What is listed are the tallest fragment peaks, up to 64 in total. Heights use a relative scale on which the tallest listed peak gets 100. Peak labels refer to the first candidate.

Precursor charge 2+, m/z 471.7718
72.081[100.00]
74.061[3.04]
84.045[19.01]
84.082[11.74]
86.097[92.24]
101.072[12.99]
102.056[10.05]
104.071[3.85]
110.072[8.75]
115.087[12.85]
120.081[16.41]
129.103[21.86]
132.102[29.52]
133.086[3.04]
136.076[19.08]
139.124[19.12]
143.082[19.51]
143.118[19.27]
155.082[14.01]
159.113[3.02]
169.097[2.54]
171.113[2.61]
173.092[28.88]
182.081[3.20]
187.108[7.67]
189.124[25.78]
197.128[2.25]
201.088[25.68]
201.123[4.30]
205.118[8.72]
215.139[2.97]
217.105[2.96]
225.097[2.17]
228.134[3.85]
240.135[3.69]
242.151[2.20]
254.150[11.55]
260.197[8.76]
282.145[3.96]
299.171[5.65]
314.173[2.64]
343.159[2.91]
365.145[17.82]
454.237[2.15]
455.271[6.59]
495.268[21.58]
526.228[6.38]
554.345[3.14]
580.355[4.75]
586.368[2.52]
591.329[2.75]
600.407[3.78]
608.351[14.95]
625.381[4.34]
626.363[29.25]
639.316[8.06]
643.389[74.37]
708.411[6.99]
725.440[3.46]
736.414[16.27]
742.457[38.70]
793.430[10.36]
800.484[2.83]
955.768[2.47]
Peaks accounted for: 132.102: y1, 189.124: y2, 586.368: y5, 643.389: y6, 742.457: y7, 201.088: b2, 626.363: b6, 171.113: y2-H2O, 299.171: y3-H2O, 282.145: b3-H2O, 495.268: b5-H2O, 608.351: b6-H2O, 736.414: b7-H2O, 793.430: b8-H2O, 102.056: a1, 173.092: a2, 228.134: int(AVG), 242.151: int(LQ), 455.271: int(GRLQ), 72.081: Imm-V, 84.045: Imm-E-H2O, 86.097: Imm-L/I, 101.072: Imm-Q
Best match: EAVGRLQGL
Match confidence: 0.99
Elemental formula: C40H71N13O13
Monoisotopic mass: 941.5294 Da
Precursor error: -0.4 ppm
Bonds covered: 6 of 8
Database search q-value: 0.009
Source protein: Separin (ESPL1, Q14674)
Protein positions: 1875-1883
Taxon: Homo sapiens

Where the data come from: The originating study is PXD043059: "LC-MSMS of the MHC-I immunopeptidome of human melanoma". Organism(s): Homo sapiens. Conditions of this sample: extract: MHC class I immunoprecipitated peptides. The peptides went into the measurement without being digested by a protease. The peptides were measured on orbitrap.